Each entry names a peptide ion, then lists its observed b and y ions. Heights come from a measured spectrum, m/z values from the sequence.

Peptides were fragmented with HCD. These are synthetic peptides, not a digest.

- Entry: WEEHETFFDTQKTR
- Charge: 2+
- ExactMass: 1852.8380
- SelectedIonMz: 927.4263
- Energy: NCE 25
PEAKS
769.8654   100.0 y12++, 633.3679   66.7 y5, 705.3441   66.7 y11++,
711.2733   66.7 b5, 1143.5793   66.7 y9, 1272.6219   66.7 y10,
1042.5316   33.3 y8, 1221.4847   33.3 b9

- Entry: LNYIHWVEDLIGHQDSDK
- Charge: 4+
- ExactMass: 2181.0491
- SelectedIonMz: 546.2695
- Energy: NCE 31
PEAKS
786.3376   100.0 y7, 560.2655   67.0 y14+++, 690.3290   55.0 y17+++,
771.3652   46.0 y13++, 839.8947   43.0 y14++, 228.1343   41.0 b2,
393.6725   34.0 y7++, 652.3146   34.0 y16+++, 678.3255   26.0 y12++,
450.2145   25.0 y8++, 147.1128   24.0 y1, 349.1718   24.0 y3,
899.4218   24.0 y8, 628.7913   23.0 y11++, 729.3162   22.0 y6,
592.2573   21.0 y5, 365.1617   20.0 y6++, 414.2136   20.0 b6++,
506.7565   19.0 y9++, 679.3218   19.0 b17+++, 564.2700   18.0 y10++,
391.1976   15.0 b3, 1170.5579   15.0 b9, 597.9602   14.0 y15+++,
464.1987   12.0 y4, 896.4366   11.0 y15++, 1256.5753   8.0 y11,
1127.5327   7.0 y10, 1012.5058   6.0 y9, 1355.6438   6.0 y12,
262.1397   5.0 y2, 640.9795   4.0 b16+++, 641.3406   4.0 b5,
585.7825   3.0 b9++, 514.5792   2.0 y13+++, 1283.6418   2.0 b10

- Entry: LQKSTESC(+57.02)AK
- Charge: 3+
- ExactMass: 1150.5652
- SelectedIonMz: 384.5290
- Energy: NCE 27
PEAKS
782.3349   100.0 y7, 465.2126   86.5 y4, 147.1128   44.2 y1,
594.2552   34.6 y5, 455.7186   32.7 y8++, 467.7186   32.7 b8++,
695.3029   28.9 y6, 519.7479   25.0 y9++, 218.1499   21.2 y2,
242.1499   17.3 b2, 378.1806   17.3 y3

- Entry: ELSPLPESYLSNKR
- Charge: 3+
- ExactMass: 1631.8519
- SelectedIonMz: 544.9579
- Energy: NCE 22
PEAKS
547.2855   100.0 y9++, 652.3539   90.0 y11++, 695.8699   65.0 y12++,
243.1339   12.0 b2, 603.8275   10.0 y10++, 330.1660   4.0 b3,
504.2889   2.0 y4, 434.2378   1.0 y7++, 498.7591   1.0 y8++,
1093.5636   1.0 y9

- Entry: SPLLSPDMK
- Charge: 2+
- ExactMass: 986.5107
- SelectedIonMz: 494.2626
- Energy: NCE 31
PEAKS
577.2650   100.0 y5, 690.3491   97.0 y6, 278.1533   82.0 y2,
803.4332   73.0 y7, 490.2330   63.0 y4, 185.0921   60.0 b2,
298.1761   60.0 b3, 450.7466   54.0 y8++, 411.2602   18.0 b4,
147.1128   17.0 y1, 393.1802   8.0 y3, 498.2922   8.0 b5,
710.3719   4.0 b7, 900.4859   4.0 y8

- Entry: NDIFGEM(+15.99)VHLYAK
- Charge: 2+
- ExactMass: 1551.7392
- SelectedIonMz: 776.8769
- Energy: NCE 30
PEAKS
230.0771   100.0 b2, 343.1612   92.0 b3, 1210.5925   71.0 y10,
1063.5240   61.0 y9, 605.7999   24.0 y10++, 631.3562   21.0 y5,
381.2133   20.0 y3, 218.1499   19.0 y2, 662.3419   17.0 y11++,
494.2973   16.0 y4, 147.1128   12.0 y1, 877.4600   11.0 y7,
1006.5026   9.0 y8, 532.2657   8.0 y9++, 730.4246   8.0 y6,
1172.5405   7.0 b10, 1059.4564   6.0 b9, 490.2296   5.0 b4,
1323.6765   5.0 y11, 719.8554   4.0 y12++, 1335.6038   4.0 b11,
676.2937   3.0 b6, 922.3975   2.0 b8, 439.2336   1.0 y7++,
503.7549   1.0 y8++, 823.3291   1.0 b7, 1406.6409   1.0 b12

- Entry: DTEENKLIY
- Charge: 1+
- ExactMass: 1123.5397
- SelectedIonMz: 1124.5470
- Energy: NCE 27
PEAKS
830.3890   100.0 b7, 943.4731   73.0 b8, 717.3050   21.0 b6,
589.2100   17.0 b5, 475.1671   13.0 b4, 536.3442   9.0 y4,
650.3872   6.0 y5, 346.1245   5.0 b3, 1009.5201   3.0 y8,
217.0819   2.0 b2, 779.4298   2.0 y6

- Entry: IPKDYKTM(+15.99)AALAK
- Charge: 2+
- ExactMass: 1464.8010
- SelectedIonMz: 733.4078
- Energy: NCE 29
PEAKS
676.8658   100.0 y12++, 628.3394   25.0 y11++, 1127.5765   13.0 y10,
147.1128   11.0 y1, 218.1499   11.0 y2, 1255.6715   11.0 y11,
660.3550   9.0 b12++, 211.1441   8.0 b2, 568.2944   8.0 b10++,
1012.5496   8.0 y9, 454.2660   7.0 b4, 624.8365   7.0 b11++,
721.3913   7.0 y7, 339.2391   6.0 b3, 1135.5817   5.0 b10,
331.2340   4.0 y3, 617.3293   4.0 b5, 849.4863   4.0 y8,
745.4243   3.0 b6, 1248.6656   3.0 b11, 402.2711   2.0 y4,
564.2919   2.0 y10++, 1352.7242   2.0 y12, 473.3082   1.0 y5,
506.7784   1.0 y9++

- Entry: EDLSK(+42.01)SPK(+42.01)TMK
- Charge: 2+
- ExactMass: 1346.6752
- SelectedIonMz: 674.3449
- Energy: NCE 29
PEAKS
733.3913   100.0 y6, 646.3593   77.0 y5, 990.5289   55.0 y8,
245.0768   36.0 b2, 903.4968   34.0 y7, 379.2010   19.0 y3,
147.1128   16.0 y1, 278.1533   10.0 y2, 495.7681   10.0 y8++,
552.3101   9.0 y9++, 1103.6129   8.0 y9, 358.1609   7.0 b3,
445.1929   3.0 b4, 452.2520   3.0 y7++, 615.2985   3.0 b5,
549.3065   2.0 y4